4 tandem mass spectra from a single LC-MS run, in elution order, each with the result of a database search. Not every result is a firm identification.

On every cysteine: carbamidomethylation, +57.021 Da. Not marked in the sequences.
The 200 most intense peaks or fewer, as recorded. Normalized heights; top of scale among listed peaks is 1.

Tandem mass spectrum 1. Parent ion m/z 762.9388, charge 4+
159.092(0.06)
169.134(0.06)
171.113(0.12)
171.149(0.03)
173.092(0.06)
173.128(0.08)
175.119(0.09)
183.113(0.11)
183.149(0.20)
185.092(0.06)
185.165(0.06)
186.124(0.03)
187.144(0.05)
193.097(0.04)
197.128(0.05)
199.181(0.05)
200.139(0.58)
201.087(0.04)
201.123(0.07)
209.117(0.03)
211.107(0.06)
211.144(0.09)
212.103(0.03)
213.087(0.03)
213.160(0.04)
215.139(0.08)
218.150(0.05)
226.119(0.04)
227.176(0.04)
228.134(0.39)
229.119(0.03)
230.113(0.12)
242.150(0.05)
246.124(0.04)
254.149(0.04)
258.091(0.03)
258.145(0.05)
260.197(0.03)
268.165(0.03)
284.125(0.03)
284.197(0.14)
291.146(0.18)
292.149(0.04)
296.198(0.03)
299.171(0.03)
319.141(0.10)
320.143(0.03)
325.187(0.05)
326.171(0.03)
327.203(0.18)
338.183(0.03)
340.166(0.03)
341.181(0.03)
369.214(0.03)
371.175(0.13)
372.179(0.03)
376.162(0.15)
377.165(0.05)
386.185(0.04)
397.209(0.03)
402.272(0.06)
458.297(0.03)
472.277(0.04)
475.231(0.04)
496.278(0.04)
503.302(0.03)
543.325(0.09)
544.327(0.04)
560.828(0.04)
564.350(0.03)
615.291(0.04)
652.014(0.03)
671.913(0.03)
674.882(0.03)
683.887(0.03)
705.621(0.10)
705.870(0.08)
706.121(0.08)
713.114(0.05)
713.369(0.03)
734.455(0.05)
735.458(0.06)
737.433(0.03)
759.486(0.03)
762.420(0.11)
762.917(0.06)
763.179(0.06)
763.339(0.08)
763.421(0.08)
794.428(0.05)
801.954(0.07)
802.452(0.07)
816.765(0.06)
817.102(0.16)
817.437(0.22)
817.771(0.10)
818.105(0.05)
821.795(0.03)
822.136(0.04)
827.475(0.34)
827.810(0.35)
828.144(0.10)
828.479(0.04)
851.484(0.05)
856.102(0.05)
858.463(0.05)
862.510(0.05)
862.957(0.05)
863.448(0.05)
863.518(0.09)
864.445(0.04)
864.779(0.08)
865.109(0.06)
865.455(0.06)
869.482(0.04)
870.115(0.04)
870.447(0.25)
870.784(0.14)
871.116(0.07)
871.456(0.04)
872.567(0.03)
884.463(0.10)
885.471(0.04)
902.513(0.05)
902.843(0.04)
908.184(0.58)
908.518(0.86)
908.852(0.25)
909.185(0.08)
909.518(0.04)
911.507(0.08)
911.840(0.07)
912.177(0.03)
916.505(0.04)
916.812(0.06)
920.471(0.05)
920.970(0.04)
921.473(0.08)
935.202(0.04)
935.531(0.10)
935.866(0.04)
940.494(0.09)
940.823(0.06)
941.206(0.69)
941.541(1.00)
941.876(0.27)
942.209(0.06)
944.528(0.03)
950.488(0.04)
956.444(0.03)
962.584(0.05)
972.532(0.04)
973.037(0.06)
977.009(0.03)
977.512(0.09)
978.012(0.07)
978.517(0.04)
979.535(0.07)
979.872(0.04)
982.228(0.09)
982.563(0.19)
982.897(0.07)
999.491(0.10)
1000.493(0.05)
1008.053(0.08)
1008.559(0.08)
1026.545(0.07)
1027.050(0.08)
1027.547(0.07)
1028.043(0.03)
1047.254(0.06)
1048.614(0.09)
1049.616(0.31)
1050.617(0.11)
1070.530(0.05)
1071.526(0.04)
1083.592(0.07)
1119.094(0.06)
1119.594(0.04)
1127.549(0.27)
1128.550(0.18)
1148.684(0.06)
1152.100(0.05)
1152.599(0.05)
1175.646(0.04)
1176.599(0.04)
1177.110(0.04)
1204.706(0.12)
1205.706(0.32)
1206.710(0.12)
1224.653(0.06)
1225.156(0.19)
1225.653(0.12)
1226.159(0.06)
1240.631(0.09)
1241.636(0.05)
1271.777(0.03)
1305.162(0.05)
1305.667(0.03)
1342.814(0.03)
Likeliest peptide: NLVLEPRLVAGGGAVEMAASQLLTRKQVK, toss-up, 60%
Annotated peaks:
mz,ion
200.139,a2
211.107,b2-NH3
212.103,AAS-H2O internal
228.134,b2
230.113,AAS internal
284.197,LVA internal
327.203,b3
671.913,y12^2+
737.433,y13^2+
759.486,y6
801.954,y14^2+
802.452,y14^2+ isotope
827.475,y24^3+
827.810,y24^3+ isotope
828.144,y24^3+ 2nd isotope
828.479,y24^3+ 3rd isotope
851.484,y15^2+
872.567,y7
908.184,y26^3+
908.518,y26^3+ isotope
908.852,y26^3+ 2nd isotope
909.185,y26^3+ 3rd isotope
941.206,y27^3+
941.541,y27^3+ isotope
941.876,y27^3+ 2nd isotope
942.209,y27^3+ 3rd isotope
972.532,y19^2+
973.037,y19^2+ isotope
1008.053,y20^2+
1008.559,y20^2+ isotope
1271.777,y11
1342.814,y12

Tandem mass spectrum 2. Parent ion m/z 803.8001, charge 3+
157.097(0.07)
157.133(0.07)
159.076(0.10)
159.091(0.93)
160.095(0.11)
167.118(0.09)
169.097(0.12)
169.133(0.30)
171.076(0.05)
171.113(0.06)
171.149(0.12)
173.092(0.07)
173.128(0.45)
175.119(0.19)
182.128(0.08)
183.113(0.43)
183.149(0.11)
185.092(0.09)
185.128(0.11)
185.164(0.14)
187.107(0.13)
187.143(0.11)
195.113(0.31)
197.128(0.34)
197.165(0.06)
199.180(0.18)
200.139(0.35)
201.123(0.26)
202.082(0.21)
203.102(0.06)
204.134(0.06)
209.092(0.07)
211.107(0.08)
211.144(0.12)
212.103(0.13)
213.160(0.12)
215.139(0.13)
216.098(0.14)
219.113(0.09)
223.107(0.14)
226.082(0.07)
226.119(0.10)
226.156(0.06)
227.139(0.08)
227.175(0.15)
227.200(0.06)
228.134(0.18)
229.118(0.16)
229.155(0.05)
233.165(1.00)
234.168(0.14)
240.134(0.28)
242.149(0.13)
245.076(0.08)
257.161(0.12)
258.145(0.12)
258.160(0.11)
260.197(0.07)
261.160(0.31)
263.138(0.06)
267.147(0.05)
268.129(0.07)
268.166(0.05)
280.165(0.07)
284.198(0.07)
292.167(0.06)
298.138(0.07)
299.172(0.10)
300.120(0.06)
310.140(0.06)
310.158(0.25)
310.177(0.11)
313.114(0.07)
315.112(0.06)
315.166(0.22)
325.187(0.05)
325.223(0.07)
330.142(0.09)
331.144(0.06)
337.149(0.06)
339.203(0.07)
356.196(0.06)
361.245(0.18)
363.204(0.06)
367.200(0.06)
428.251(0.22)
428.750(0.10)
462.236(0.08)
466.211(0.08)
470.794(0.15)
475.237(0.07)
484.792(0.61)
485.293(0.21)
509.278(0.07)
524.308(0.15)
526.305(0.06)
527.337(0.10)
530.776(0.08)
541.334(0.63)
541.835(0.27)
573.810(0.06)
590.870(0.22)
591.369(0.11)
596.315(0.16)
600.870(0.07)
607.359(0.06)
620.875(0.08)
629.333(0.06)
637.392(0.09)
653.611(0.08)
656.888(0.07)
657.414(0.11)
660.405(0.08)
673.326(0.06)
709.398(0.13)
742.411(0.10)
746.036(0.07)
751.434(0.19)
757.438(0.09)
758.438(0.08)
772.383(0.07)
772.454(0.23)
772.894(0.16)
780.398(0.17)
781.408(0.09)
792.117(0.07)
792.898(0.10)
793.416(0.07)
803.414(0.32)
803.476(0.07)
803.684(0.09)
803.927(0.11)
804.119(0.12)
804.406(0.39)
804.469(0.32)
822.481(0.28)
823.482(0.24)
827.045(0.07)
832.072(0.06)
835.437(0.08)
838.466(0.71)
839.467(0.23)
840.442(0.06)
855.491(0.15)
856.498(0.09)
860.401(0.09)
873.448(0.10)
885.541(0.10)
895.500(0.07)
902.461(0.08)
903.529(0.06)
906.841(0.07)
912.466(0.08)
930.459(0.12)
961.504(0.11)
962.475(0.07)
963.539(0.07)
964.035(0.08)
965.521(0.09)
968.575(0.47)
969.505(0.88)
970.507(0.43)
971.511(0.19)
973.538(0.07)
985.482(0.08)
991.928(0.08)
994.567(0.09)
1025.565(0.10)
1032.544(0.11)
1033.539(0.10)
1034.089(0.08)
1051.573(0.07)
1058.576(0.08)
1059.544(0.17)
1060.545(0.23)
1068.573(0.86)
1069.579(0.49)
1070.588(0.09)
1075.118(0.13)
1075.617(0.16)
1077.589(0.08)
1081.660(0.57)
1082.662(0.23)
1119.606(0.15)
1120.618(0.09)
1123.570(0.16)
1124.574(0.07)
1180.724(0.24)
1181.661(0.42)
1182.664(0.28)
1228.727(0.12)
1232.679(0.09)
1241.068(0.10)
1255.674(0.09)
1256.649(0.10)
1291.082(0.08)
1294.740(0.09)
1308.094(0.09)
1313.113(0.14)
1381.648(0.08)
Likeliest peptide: FLPVKKSSDLLLVMSNLYTLK, near certain, 99%
PTMs: none
Molecular formula: C113H189N25O30S
Monoisotopic mass: 2408.3753 Da
Precursor error: +1.3 ppm
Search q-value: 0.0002
Annotated peaks:
mz,ion
233.165,a2
234.168,a2 isotope
260.197,y2
261.160,b2
315.166,SNL internal
325.223,PVK internal
361.245,y3
524.308,y4
637.392,y5
751.434,y6
838.466,y7
839.467,y7 isotope
840.442,y15-NH3^2+
969.505,y8
970.507,y8 isotope
971.511,y8 2nd isotope
1068.573,y9
1069.579,y9 isotope
1070.588,y9 2nd isotope
1075.118,y19^2+
1075.617,y19^2+ isotope
1181.661,y10
1182.664,y10 isotope
1228.727,b11
1294.740,y11

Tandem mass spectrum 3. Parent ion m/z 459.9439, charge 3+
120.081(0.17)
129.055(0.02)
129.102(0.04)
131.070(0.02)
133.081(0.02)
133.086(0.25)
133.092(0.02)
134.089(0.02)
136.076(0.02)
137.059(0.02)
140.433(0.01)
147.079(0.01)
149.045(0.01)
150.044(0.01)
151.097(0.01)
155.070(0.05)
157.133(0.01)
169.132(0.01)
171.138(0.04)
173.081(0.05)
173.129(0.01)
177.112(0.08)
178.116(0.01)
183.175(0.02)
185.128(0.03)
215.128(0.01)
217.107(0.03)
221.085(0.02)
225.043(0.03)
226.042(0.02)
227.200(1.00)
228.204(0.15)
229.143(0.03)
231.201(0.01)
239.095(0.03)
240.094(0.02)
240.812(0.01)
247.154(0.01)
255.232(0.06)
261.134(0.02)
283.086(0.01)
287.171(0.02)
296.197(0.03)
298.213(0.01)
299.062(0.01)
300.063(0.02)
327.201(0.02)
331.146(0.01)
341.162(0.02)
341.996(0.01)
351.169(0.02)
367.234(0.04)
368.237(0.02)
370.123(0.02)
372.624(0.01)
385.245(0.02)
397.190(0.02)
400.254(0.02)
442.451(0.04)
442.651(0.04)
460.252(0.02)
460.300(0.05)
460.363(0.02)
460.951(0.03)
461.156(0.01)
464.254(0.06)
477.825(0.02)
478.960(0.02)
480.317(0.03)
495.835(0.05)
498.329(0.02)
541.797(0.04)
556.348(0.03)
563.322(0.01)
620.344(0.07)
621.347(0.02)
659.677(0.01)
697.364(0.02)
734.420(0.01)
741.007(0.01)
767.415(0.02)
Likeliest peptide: LALLSLFGVLM(+15.99)GK, very likely, 90%
PTMs: oxidation on M11
Molecular formula: C65H112N14O16S
Monoisotopic mass: 1376.8101 Da
Precursor error: -0.2 ppm
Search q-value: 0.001
Annotated peaks:
mz,ion
120.081,imm F
129.102,y1-H2O
157.133,a2
185.128,b2
287.171,y3-CH4SO
298.213,b3
351.169,y3
400.254,y4-CH4SO
464.254,y4
480.317,b5-H2O
498.329,b5
556.348,y6-CH4SO
563.322,y5
620.344,y6
621.347,y6 isotope
767.415,y7

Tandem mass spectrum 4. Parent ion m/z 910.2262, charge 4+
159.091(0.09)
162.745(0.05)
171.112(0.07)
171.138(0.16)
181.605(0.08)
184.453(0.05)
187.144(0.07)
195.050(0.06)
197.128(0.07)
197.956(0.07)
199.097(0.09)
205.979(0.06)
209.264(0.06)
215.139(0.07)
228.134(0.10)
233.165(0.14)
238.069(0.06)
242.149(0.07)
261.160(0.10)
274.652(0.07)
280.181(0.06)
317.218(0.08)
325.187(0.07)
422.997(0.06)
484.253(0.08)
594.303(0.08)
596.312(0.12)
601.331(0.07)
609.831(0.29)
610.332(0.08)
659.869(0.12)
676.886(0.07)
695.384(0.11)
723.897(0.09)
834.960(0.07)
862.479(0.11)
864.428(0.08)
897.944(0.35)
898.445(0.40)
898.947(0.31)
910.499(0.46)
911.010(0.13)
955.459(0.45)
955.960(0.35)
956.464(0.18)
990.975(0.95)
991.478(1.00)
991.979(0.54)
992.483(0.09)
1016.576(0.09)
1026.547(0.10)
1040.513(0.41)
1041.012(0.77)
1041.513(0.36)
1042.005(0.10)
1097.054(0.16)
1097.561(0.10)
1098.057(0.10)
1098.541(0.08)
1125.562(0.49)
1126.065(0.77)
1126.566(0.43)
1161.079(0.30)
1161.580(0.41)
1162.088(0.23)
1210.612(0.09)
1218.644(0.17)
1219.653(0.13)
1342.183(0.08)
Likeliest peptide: IFTIEKNIGMAVAGLVADGNFVADIARQEAANYR, very likely, 90%
PTMs: none
Molecular formula: C161H257N45O49S
Monoisotopic mass: 3636.8723 Da
Precursor error: +0.9 ppm
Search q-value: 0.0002
Annotated peaks:
mz,ion
171.112,IG internal
187.144,TI-CO internal
197.128,TI-H2O internal
215.139,TI internal
228.134,NI internal
233.165,a2
242.149,AVA internal
261.160,b2
594.303,y5
596.312,y10^2+
609.831,b11^2+
610.332,b11^2+ isotope
897.944,y16^2+
898.445,y16^2+ isotope
898.947,y16^2+ 2nd isotope
955.459,y17^2+
955.960,y17^2+ isotope
956.464,y17^2+ 2nd isotope
990.975,y18^2+
991.478,y18^2+ isotope
991.979,y18^2+ 2nd isotope
992.483,y18^2+ 3rd isotope
1016.576,b9
1040.513,y19^2+
1041.012,y19^2+ isotope
1041.513,y19^2+ 2nd isotope
1042.005,y19^2+ 3rd isotope
1097.054,y20^2+
1097.561,y20^2+ isotope
1098.057,y20^2+ 2nd isotope
1125.562,y21^2+
1126.065,y21^2+ isotope
1126.566,y21^2+ 2nd isotope
1161.079,y22^2+
1161.580,y22^2+ isotope
1162.088,y22^2+ 2nd isotope
1210.612,y23^2+
1218.644,b11
1219.653,b11 isotope

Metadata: In terms of species, the sample is from Drosophila melanogaster. Proteins were digested with trypsin. The peptide ions were fragmented by HCD; the mass spectrometer was Orbitrap Eclipse.